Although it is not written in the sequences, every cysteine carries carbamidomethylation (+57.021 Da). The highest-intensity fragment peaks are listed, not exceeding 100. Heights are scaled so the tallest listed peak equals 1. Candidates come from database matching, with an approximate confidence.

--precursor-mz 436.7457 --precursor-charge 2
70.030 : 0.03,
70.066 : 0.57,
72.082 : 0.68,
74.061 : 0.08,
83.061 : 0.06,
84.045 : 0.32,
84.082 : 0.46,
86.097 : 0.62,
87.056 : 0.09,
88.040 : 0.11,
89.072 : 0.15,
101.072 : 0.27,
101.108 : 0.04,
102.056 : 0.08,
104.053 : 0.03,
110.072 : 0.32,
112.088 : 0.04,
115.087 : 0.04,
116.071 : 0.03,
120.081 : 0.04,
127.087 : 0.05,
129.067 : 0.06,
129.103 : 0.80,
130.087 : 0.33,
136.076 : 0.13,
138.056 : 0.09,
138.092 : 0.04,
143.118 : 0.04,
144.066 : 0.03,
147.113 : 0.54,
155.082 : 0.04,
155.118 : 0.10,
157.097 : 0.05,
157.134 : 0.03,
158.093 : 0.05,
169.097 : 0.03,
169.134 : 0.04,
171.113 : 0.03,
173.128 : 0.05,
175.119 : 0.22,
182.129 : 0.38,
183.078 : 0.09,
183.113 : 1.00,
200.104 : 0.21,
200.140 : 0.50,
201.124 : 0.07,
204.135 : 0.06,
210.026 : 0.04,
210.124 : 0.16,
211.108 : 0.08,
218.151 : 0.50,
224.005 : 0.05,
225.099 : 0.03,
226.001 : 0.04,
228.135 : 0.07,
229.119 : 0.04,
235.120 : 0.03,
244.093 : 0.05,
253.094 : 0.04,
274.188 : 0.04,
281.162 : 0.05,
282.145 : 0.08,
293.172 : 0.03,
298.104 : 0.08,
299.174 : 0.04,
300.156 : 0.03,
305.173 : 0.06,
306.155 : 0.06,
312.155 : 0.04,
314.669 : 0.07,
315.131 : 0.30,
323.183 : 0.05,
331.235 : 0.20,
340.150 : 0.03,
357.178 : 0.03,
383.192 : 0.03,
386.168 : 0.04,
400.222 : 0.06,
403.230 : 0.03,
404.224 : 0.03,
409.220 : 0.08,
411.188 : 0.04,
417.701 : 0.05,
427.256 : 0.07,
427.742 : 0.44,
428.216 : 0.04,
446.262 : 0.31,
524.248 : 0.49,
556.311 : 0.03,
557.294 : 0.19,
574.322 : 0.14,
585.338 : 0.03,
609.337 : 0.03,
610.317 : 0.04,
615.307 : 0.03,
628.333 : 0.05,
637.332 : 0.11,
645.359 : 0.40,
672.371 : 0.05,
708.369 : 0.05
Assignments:
72.082 → imm(V)
84.045 → imm(Q-17)
84.082 → imm(K-17)
86.097 → imm(L/I)
88.040 → imm(D)
101.072 → a1
101.108 → imm(K)
129.103 → y1-18
130.087 → y1-17
143.118 → internal-VA-28
147.113 → y1
171.113 → internal-VA
200.104 → internal-AQ
200.140 → a2
201.124 → y2-17
210.124 → b2-18
211.108 → b2-17
218.151 → y2
228.135 → b2
229.119 → internal-DI
244.093 → internal-QD
281.162 → b3-18
282.145 → b3-17
299.174 → b3
300.156 → internal-DIA
314.669 → y6-17^2
315.131 → internal-AQD
323.183 → y6^2
331.235 → y3
357.178 → internal-QDI
409.220 → b4-18
427.742 → precursor-18^2
428.216 → internal-AQDI
446.262 → y4
524.248 → b5-18
556.311 → y5-18
557.294 → y5-17
574.322 → y5
628.333 → y6-17
637.332 → b6-18
645.359 → y6
708.369 → b7-18
Proposed peptide: QVAQDIAK, probability 99%
Calculated mass: 871.4763 Da; Mass error: +0.6 ppm; Matched intensity: 64%; Backbone bonds with an ion: 6 of 7; Protein match: Uncharacterized protein (FUG_LOCUS541864, A0A679NQF5); Residues: 294-301; Protein's organism: Gibberella zeae; Precursor neutral mass: 871.477 Da; Order taken from the database: Q1-V2

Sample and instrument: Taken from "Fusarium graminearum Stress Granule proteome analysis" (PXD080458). Organism of origin: Fusarium graminearum. Sample details: extract: stress granule-enriched fraction. Proteins were cut into peptides with trypsin. MS used: Q Exactive.